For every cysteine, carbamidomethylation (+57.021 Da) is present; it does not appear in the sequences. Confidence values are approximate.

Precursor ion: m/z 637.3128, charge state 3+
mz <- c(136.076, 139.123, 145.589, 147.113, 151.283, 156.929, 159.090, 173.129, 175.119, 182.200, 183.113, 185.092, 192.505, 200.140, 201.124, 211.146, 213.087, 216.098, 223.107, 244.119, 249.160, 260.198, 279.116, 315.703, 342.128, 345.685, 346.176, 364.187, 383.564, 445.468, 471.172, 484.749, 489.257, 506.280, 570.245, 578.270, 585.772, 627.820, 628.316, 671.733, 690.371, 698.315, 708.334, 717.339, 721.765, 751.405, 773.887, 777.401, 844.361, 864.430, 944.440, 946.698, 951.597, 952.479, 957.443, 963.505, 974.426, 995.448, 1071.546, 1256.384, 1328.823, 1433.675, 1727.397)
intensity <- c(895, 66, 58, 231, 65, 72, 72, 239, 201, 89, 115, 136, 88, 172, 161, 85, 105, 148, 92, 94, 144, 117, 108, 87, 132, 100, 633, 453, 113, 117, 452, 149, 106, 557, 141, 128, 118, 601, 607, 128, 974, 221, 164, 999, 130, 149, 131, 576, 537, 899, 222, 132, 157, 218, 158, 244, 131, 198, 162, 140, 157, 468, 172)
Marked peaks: 175.119 y1+ +R; 506.280 y4+ +PPH; 690.371 y6+ +PS; 345.685 y6++; 777.401 y7+ +S; 864.430 y8+ +S; 963.505 y9+ +V; 1433.675 y13+; 717.339 y13++; 773.887 y14++ +I; 201.124 b2+ +IS; 364.187 b3+ +Y; 489.257 y4-NH3+; 708.334 y13-H2O++; 183.113 b2-H2O+; 346.176 b3-H2O+; 173.129 a2+; 185.092 internal SP; 211.146 internal IP; 213.087 internal PD; 342.128 internal PDE; 471.172 internal PDEE; 570.245 internal PDEEV; 136.076 immonium Y
Proposed sequence: ISYIPDEEVSSPSPPHR [fairly confident, 90%]
Modifications: none | Chemical formula: C84H128N22O29 | Calculated mass: 1908.9218 Da | Mass error: -2.7 ppm | Explained intensity: 58% | Backbone bonds with an ion: 9 of 16 | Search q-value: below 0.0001 | Source protein: Insulin-like growth factor 2 mRNA-binding protein 2 (Igf2bp2, Q5SF07) | Organism: Mus musculus | Measured neutral mass: 1908.917 Da | Order taken from the database: I1-S2, P5-E8, P12-S13, P14-H16

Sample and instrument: The sample originates from Mus musculus. The sample: strain: MC38; tumor type: colorectal cancer; extract: membrane-enriched fraction. Proteins were proteolysed with trypsin. Instrument and fragmentation method: Q Exactive, HCD.